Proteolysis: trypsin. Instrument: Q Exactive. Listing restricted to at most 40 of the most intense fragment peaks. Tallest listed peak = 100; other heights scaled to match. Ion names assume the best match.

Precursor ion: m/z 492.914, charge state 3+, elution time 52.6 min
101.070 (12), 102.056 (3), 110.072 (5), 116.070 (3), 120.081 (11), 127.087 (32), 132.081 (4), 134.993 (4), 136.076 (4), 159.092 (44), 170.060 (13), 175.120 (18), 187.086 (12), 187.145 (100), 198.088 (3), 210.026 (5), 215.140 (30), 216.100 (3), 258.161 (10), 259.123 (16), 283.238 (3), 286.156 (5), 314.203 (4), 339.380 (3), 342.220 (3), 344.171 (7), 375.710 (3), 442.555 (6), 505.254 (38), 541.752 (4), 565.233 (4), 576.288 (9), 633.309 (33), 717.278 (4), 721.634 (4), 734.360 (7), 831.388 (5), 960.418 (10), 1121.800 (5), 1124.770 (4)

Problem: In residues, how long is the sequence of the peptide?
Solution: Number of residues: 13.

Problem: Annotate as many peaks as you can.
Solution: 175.120 = y1; 505.254 = y4; 576.288 = y5; 633.309 = y6; 734.360 = y7; 215.140 = b2; 314.203 = b3; 344.171 = y2-NH3; 960.418 = y9-NH3; 187.145 = a2; 198.088 = int NT-H2O; 216.100 = int NT; 258.161 = int VW-CO; 286.156 = int VW; 102.056 = immonium E; 159.092 = immonium W

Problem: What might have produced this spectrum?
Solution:
1. TIVWENTGAGSWR - 0.99

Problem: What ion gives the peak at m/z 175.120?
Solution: The peak at m/z 175.120 is the ion y1, which here means the last residue (R), charge 1+.